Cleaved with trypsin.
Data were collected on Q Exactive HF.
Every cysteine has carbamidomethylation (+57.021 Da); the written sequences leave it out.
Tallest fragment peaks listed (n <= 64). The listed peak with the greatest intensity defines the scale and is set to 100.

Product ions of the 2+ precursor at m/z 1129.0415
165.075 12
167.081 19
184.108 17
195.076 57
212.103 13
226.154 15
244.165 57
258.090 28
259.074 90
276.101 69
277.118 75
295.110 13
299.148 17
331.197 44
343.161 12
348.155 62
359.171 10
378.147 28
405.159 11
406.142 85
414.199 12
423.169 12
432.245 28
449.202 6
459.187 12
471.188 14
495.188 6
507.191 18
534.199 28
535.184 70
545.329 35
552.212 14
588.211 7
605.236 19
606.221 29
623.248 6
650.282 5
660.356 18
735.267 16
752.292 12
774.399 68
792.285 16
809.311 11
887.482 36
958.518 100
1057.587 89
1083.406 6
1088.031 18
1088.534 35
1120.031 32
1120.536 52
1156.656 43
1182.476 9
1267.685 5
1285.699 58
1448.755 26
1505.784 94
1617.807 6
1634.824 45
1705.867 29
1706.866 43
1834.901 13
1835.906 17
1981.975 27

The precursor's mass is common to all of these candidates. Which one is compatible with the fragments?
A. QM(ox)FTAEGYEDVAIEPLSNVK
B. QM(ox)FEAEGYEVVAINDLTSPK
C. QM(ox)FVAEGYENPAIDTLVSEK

B, peptide QM(ox)FEAEGYEVVAINDLTSPK. b and y ion matches: 4 for A, 23 for B and 4 for C.

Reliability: firm, 99%
What each peak is: 212.103 [b2-CH4SO]; 226.154 [y2-H2O]; 244.165 [y2]; 258.090 [b2-H2O]; 259.074 [b2-NH3]; 276.101 [b2]; 277.118 [internal-FE]; 295.110 [internal-M(ox)F]; 331.197 [y3]; 343.161 [internal-IND]; 348.155 [internal-FEA]; 359.171 [b3-CH4SO]; 405.159 [b3-H2O]; 406.142 [b3-NH3]; 414.199 [internal-AIND]; 423.169 [b3]; 432.245 [y4]; 449.202 [internal-GYEV]; 495.188 [internal-M(ox)FEA]; 534.199 [b4-H2O]; 535.184 [b4-NH3]; 545.329 [y5]; 552.212 [b4]; 605.236 [b5-H2O]; 606.221 [b5-NH3]; 623.248 [b5]; 660.356 [y6]; 735.267 [b6-NH3]; 752.292 [b6]; 774.399 [y7]; 792.285 [b7-NH3]; 809.311 [b7]; 887.482 [y8]; 958.518 [y9]; 1057.587 [y10]; 1083.406 [b9-H2O]; 1120.031 [precursor-H2O++]; 1120.536 [precursor-H2O++ isotope]; 1156.656 [y11]; 1182.476 [b10-H2O]; 1267.685 [y12-H2O]; 1285.699 [y12]; 1448.755 [y13]; 1505.784 [y14]; 1617.807 [y15-NH3]; 1634.824 [y15]; 1705.867 [y16]; 1706.866 [y16 isotope]; 1834.901 [y17]; 1835.906 [y17 isotope]; 1981.975 [y18]